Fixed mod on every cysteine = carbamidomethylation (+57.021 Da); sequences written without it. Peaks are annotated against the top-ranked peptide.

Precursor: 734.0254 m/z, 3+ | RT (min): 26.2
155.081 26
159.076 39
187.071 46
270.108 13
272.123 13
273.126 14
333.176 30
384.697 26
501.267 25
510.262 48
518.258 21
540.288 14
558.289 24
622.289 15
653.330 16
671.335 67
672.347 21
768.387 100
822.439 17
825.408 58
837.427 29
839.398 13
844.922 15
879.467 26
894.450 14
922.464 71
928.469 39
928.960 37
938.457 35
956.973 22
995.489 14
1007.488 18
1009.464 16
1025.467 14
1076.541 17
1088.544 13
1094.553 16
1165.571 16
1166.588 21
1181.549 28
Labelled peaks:
155.081 internal-GP
159.076 a2+
187.071 b2+
270.108 b3-H2O+
333.176 y3+
384.697 y8++
501.267 y5+
510.262 y11++
558.289 y6+
653.330 y7-H2O+
671.335 y7+
768.387 y8+
825.408 y9+
839.398 b9+
922.464 y10+
928.469 y20++
956.973 y21++
1007.488 y22++
1025.467 b11+
1076.541 y12+
1181.549 b13+
Possible sequences: {"GETGPAGRP(+15.99)GEVGPPGPP(+15.99)GPAGEK": 0.60}

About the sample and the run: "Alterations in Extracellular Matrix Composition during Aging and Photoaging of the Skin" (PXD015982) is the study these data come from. The sample was prepared from Homo sapiens. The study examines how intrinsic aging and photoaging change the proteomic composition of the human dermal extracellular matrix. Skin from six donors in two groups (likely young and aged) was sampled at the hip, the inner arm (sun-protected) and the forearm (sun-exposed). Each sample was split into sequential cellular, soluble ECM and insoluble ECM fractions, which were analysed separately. Sample details: material: skin, hip; extract: cellular fraction (NaCl/CHAPS). Enzyme used for proteolysis: trypsin. Acquired on LTQ Orbitrap Velos.